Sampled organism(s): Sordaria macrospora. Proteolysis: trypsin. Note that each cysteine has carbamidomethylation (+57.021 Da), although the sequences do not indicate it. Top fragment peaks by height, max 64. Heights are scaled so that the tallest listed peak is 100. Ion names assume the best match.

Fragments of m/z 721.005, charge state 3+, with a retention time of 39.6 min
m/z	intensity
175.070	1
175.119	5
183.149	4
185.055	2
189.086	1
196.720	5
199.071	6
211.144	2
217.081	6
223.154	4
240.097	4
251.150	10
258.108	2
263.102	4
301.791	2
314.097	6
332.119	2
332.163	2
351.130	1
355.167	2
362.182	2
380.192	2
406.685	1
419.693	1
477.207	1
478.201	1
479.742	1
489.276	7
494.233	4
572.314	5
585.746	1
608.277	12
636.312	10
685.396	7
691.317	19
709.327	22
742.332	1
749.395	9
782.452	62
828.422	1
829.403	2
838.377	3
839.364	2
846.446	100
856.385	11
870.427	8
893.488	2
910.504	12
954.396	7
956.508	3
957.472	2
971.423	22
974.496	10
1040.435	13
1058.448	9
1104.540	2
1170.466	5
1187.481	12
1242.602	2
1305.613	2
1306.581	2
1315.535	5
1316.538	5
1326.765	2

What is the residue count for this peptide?
It has 18 residues.

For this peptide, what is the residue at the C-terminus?
The residue is arginine (R).

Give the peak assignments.
175.119: y1
183.149: internal-PL-CO
189.086: internal-SE-CO
199.071: internal-SE-H2O
211.144: internal-PL
217.081: internal-SE
223.154: a2
240.097: internal-EQ-H2O
251.150: b2
258.108: internal-EQ
263.102: internal-FD
355.167: b6++
362.182: b3-H2O
380.192: b3
419.693: b7-H2O++
477.207: b4-NH3
489.276: y4
494.233: b4
572.314: y5-CH4SO
585.746: b10-NH3++
608.277: b5
636.312: y5
685.396: y6-CH4SO
691.317: b6-H2O
709.327: b6
749.395: y6
782.452: y7-CH4SO
838.377: b7-H2O
839.364: b7-NH3
846.446: y7
856.385: b7
910.504: y8-CH4SO
954.396: b8-NH3
956.508: y8-H2O
957.472: y8-NH3
971.423: b8
974.496: y8
1040.435: b9-H2O
1058.448: b9
1170.466: b10-NH3
1187.481: b10
1305.613: y11
1315.535: b11
1316.538: b11 isotope

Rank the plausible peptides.
HLENNTFDSEQPLM(+15.99)NSIR (confidence 99%)